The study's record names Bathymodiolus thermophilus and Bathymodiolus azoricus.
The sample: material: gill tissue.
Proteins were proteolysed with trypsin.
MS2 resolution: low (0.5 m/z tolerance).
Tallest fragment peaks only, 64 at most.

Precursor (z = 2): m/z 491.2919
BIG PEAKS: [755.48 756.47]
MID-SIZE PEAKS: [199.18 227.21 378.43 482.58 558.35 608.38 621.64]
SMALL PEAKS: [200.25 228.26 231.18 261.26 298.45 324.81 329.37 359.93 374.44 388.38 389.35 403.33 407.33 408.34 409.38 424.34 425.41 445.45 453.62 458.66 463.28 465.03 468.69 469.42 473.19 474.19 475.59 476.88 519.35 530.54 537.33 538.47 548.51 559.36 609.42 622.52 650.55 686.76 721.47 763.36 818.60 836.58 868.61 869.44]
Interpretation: LLFALYNK
Estimated confidence: 99%
Other contenders: none
Modifications: none; Elemental formula: C49H76N10O11; Theoretical neutral mass: 980.5695 Da; Share of listed intensity explained: 76%; Precursor neutral mass: 980.569 Da; Order not shown by the fragments: N7-K8
Peak annotations: 261.26 (y(2)), 424.34 (y(3)), 537.33 (y(4)), 608.38 (y(5)), 755.48 (y(6)), 378.43 (y(6)++), 227.21 (b(2)), 445.45 (b(4)), 558.35 (b(5)), 721.47 (b(6)), 199.18 (a(2)), 482.58 (precursor-H2O++), 425.41 (y(3) 13C), 538.47 (y(4) 13C), 559.36 (b(5) 13C), 609.42 (y(5) 13C), 756.47 (y(6) 13C)